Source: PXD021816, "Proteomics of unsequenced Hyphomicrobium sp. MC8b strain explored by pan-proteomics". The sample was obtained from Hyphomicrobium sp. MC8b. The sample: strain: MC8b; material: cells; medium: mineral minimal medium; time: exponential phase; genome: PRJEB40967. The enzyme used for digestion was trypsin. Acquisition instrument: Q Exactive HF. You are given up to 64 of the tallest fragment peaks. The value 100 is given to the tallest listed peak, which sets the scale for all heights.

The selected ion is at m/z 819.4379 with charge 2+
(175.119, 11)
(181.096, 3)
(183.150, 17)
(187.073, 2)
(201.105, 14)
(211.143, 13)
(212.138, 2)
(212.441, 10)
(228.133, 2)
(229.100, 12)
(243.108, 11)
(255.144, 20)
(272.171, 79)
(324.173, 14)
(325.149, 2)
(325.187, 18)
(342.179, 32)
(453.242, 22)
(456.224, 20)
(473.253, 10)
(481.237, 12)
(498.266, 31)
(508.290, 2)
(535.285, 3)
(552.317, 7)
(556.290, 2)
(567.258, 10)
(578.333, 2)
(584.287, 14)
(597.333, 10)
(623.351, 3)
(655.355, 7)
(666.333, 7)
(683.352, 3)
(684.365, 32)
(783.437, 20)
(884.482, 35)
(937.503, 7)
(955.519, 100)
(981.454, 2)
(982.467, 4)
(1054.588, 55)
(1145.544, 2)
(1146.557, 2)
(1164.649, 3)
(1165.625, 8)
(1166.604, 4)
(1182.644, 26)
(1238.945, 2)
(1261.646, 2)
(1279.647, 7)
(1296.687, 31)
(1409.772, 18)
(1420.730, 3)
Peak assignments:
175.119  y1
183.150  PL-CO internal
201.105  a2
211.143  PL internal
228.133  LN internal
229.100  b2
243.108  NQ internal
255.144  y2-NH3
272.171  y2
324.173  b3-H2O
325.187  PLN internal
342.179  NQV internal
453.242  PLNQ internal
456.224  b4
481.237  y4-NH3
498.266  y4
552.317  PLNQV internal
556.290  a5
567.258  b5-NH3
584.287  b5
597.333  y5
623.351  PLNQVA internal
655.355  a6
683.352  b6
684.365  y6
783.437  y7
884.482  y8
937.503  y9-H2O
955.519  y9
1054.588  y10
1165.625  y11-NH3
1182.644  y11
1296.687  y12
1409.772  y13
Assignment: MPLNQVATVSVPEPR
Match confidence: 99%
Calculated mass: 1636.8607 Da
Intensity explained: 90%